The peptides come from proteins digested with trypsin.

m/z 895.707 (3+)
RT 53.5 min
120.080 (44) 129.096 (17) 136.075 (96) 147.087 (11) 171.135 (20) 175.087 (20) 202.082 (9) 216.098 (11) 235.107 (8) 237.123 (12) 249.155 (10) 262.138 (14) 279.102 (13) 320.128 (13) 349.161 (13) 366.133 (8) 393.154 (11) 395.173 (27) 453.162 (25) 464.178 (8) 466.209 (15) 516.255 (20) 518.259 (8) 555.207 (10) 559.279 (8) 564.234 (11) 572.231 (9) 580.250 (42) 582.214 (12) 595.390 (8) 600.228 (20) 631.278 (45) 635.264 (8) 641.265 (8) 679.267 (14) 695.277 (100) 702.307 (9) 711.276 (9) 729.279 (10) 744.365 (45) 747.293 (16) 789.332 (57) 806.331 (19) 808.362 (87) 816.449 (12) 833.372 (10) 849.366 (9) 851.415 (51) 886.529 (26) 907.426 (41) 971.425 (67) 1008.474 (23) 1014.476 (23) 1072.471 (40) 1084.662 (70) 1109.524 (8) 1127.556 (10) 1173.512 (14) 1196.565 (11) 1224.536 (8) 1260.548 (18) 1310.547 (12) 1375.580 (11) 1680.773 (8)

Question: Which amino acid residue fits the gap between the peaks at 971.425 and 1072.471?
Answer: The residue mass of threonine (T) is 101.048, which matches the gap of 101.046.

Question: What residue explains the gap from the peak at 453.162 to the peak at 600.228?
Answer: The residue matching the gap of 147.066 is phenylalanine (F), residue mass 147.068.

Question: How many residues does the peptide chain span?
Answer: Residues: 23.

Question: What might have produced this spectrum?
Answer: SSYDFFSQSNFDSTTYLDNGM(ox)SR - secure, 99%

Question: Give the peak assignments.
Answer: 695.28 = y(6); 136.08 = immonium Y; 808.36 = y(7); 971.43 = y(8); 631.28 = y(6)-CH4SO; 744.37 = y(7)-CH4SO; 120.08 = immonium F; 580.25 = y(5); 907.43 = y(8)-CH4SO; 1072.47 = y(9); 453.16 = b(4); 1008.47 = y(9)-CH4SO; 516.26 = y(5)-CH4SO; 600.23 = b(5); 1260.55 = y(11); 747.29 = b(6); 466.21 = y(4); 1173.51 = y(10); 320.13 = b(3)-H2O; 582.21 = b(5)-H2O; 1375.58 = y(12); 216.10 = internal SQ; 572.23 = a(5); 202.08 = internal SN; 235.11 = internal FS; 1109.52 = y(10)-CH4SO; 464.18 = internal SNFD

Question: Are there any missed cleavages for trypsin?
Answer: None were missed.